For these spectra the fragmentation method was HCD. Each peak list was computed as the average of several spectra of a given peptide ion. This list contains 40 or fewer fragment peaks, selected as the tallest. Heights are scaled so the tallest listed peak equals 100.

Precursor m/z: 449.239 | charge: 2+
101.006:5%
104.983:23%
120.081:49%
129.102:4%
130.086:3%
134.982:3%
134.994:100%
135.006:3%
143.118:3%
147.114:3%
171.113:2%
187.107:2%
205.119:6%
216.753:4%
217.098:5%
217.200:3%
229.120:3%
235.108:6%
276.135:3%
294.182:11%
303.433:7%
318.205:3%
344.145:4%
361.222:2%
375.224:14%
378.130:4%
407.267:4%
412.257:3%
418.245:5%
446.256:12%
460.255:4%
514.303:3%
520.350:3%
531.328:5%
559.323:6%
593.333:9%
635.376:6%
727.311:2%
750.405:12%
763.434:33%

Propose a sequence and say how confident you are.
{"FDDIIFK": "99%"}

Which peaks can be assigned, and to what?
120.081 = imm F, 129.102 = y1-H2O+, 130.086 = y1-NH3+, 147.114 = y1+, 235.108 = a2+, 294.182 = y2+, 344.145 = int DDI, 378.130 = b3+, 407.267 = y3+, 520.350 = y4+, 635.376 = y5+, 750.405 = y6+

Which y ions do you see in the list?
y1, y2, y3, y4, y5 and y6.

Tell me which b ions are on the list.
b3.

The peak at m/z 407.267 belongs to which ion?
Peak m/z 407.267 -> y3+: the last 3 residues (IFK), charge 1+.